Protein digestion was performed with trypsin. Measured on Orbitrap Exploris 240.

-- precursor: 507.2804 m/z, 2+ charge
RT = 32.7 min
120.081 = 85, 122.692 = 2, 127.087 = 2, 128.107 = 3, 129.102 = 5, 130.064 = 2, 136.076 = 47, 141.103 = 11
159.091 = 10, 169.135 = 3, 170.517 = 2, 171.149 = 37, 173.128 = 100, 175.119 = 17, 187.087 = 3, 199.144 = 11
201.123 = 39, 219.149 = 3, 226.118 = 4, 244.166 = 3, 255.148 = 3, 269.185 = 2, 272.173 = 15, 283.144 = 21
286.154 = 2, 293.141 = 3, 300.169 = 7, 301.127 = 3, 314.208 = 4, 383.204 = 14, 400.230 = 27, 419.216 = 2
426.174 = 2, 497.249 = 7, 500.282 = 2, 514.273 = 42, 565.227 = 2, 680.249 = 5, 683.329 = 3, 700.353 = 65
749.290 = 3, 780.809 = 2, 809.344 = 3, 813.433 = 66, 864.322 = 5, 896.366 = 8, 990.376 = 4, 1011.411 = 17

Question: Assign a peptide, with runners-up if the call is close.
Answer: SILWNPQR (confidence 98%)

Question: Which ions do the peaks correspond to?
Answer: 175.119 -> y1; 400.230 -> y3; 514.273 -> y4; 700.353 -> y5; 813.433 -> y6; 201.123 -> b2; 314.208 -> b3; 500.282 -> b4; 286.154 -> y2-NH3; 383.204 -> y3-NH3; 497.249 -> y4-NH3; 683.329 -> y5-NH3; 173.128 -> a2; 226.118 -> PQ internal; 272.173 -> LW-CO internal; 300.169 -> LW internal; 301.127 -> WN internal; 159.091 -> imm(W)

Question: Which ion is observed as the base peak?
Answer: What appears at m/z 173.128 is a2, namely the first 2 residues (SI), charge 1+, minus CO.

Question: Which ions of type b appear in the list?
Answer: b2, b3 and b4.